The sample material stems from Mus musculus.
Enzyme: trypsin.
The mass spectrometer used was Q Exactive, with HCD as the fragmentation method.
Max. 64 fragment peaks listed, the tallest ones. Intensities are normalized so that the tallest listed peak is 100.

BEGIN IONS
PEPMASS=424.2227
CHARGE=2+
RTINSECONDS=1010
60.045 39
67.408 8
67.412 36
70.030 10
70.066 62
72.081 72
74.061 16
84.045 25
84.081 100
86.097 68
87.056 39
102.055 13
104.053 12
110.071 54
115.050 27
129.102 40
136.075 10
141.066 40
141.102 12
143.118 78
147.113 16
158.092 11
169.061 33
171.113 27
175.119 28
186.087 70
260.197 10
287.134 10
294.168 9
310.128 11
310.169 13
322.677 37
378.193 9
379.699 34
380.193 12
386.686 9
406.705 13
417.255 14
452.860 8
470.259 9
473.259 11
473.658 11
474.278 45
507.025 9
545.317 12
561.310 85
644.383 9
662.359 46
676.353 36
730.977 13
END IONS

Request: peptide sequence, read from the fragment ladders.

The neutral mass of the precursor (m/z 424.2227, 2+) is 846.431 Da.

Reading from the C-terminal end, the y series starts at water plus a proton (19.018):
y1 175.119: +156.101 = R
y ion 417.255: +242.136 = possibly E + L/I, or K + N (order not shown)
y ion 474.278: +57.023 = G
y ion 561.310: +87.032 = S
y ion 662.359: +101.049 = T
Subtracting the last y ion from MH+: 185.08 = possibly A + N, or G + Q (order not shown)

Take a proton (1.007) as the start and read the b series from the N-terminus:
b2 186.087: +185.080 = possibly A + N, or G + Q (order not shown)
b3 287.134: +101.047 = T

These steps get as far as {185.080}TSG{242.136}R, leaving the gaps open.

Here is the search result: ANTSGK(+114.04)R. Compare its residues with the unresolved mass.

AN accounts for the 185.080 gap (calc. 185.080).
K(+114.04) accounts for the 242.136 gap (calc. 242.138).
The peptide's calculated mass is 846.431 Da.

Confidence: secure
Fragment annotation: Imm-S (60.045), Imm-T (74.061), Imm-N (87.056), a(2) (158.092), b(2)-NH3 (169.061), y(1) (175.119), b(2) (186.087), b(3) (287.134), y(5)-H2O(2+) (322.677), y(6)-H2O(2+) (379.699), y(6)-NH3(2+) (380.193), y(2) (417.255), y(3) (474.278), y(4) (561.310), y(5) (662.359)